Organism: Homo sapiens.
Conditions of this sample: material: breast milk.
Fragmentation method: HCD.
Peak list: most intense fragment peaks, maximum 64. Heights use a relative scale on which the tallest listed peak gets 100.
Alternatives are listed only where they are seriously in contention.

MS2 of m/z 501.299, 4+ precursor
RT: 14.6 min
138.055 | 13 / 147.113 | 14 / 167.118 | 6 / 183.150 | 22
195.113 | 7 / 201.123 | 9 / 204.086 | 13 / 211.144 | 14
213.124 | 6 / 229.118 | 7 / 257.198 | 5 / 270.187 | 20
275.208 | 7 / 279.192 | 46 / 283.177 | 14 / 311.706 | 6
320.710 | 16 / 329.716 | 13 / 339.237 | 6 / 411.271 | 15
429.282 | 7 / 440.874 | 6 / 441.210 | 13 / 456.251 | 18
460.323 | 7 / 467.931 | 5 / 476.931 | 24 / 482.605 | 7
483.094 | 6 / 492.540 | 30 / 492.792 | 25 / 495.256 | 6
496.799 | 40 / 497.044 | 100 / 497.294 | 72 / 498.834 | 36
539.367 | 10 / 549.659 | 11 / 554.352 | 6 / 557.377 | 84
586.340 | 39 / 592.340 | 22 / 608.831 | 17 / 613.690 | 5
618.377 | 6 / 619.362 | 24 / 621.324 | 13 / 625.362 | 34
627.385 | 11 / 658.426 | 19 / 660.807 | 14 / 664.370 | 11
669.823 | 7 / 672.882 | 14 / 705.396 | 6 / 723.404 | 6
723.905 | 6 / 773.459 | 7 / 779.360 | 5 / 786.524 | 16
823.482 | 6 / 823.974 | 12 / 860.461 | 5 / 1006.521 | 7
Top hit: KVETYKEQPLKTPGKKK
Confidence: 0.99
Close rivals: n/a
Formula: C91H156N24O26
Explained intensity: 67%
Backbone bonds with an ion: 12 of 16
Source protein: Parathyroid hormone-related protein (PTHLH, P12272)
Location: 110-126
Observed mass: 2001.167 Da
Assigned peaks:
* 147.113 = y1
* 275.208 = y2
* 460.323 = y4
* 557.377 = y5
* 279.192 = y5^2
* 658.426 = y6
* 329.716 = y6^2
* 786.524 = y7
* 498.834 = y9^2
* 627.385 = y11^2
* 823.482 = y14^2
* 592.340 = y15^3
* 625.362 = y16^3
* 621.324 = b5
* 1006.521 = b8
* 608.831 = b10^2
* 672.882 = b11^2
* 723.404 = b12^2
* 482.605 = b12^3
* 619.362 = b16^3
* 257.198 = y2-H2O
* 320.710 = y6-H2O^2
* 554.352 = y10-NH3^2
* 618.377 = y11-H2O^2
* 211.144 = b2-NH3
* 664.370 = b11-NH3^2
* 496.799 = p-H2O^4
* 497.044 = p-NH3^4
* 201.123 = VE-CO internal
* 229.118 = VE internal
* 283.177 = PGK internal
* 339.237 = PLK internal
* 411.271 = PGKK internal
* 497.294 = p-NH3^4 iso1
* 723.905 = b12^2 iso1